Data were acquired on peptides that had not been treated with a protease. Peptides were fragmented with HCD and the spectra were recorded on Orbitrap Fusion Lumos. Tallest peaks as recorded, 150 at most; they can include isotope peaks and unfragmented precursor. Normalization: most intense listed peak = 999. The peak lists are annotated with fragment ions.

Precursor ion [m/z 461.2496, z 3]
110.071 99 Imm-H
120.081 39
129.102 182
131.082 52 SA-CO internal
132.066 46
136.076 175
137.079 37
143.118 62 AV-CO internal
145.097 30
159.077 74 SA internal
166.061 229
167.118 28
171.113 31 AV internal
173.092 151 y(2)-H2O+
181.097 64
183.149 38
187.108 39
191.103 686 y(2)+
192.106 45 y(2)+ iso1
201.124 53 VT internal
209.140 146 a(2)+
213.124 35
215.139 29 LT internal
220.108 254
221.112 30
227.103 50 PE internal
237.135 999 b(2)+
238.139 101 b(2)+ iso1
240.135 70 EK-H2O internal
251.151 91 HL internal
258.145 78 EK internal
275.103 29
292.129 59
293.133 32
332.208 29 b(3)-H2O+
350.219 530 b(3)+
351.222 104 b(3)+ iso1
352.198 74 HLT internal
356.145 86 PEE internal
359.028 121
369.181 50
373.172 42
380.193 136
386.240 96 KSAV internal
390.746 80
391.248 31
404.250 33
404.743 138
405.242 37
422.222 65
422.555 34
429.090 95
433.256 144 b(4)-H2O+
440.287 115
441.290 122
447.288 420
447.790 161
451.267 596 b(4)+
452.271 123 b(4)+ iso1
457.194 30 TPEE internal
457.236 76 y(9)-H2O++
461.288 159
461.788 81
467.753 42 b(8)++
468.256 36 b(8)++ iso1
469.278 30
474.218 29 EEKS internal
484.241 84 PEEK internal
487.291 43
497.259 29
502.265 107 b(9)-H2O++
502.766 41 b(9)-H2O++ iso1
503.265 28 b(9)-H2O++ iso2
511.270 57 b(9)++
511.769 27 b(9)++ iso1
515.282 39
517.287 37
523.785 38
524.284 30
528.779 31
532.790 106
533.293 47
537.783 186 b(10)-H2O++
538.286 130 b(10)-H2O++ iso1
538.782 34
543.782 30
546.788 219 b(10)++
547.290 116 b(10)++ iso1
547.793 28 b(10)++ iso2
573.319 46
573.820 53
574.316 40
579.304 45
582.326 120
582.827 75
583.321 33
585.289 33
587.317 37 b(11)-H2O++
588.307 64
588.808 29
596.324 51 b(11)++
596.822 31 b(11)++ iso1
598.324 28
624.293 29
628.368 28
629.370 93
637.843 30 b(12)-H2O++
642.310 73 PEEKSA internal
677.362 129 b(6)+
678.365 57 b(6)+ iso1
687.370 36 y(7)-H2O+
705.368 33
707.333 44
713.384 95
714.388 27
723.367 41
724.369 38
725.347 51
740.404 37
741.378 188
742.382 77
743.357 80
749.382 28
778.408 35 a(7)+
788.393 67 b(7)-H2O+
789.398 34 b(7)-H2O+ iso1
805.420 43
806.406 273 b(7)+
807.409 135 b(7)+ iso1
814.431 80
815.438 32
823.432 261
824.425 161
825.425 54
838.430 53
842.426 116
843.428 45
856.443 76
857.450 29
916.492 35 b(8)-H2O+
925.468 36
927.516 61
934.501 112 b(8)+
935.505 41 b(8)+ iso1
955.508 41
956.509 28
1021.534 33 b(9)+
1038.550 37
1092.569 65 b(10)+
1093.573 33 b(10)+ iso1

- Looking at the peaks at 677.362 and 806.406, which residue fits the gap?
  The peaks are 129.044 apart, matching glutamate (E) with residue mass 129.043.

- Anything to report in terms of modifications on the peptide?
  Nope.

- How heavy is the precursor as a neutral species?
  Using (m/z − 1.00728) × 3, the mass is 1380.727 Da.

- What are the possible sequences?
  VHLTPEEKSAVTA [99%]